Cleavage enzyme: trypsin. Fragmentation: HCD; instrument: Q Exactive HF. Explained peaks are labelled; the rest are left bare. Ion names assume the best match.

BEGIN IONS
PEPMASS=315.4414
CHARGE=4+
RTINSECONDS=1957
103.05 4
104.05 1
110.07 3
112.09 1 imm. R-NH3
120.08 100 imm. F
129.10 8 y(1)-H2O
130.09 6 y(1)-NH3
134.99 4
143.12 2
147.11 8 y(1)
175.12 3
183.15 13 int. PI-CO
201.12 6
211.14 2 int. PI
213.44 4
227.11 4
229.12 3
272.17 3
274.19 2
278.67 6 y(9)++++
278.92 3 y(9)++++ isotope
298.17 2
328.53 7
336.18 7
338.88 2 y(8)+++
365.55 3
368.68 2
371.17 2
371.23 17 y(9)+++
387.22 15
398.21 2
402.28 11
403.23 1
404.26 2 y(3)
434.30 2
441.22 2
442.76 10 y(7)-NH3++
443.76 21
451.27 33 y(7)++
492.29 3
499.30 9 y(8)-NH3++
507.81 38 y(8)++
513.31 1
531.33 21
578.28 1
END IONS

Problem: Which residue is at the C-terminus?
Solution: Lysine, symbol K.

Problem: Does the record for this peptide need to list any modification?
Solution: No modifications to list.

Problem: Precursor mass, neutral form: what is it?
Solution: Multiplying (m/z − 1.00728) by 4 gives a neutral mass of 1257.736 Da.

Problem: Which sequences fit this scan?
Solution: FPINRNLTRK (highly likely)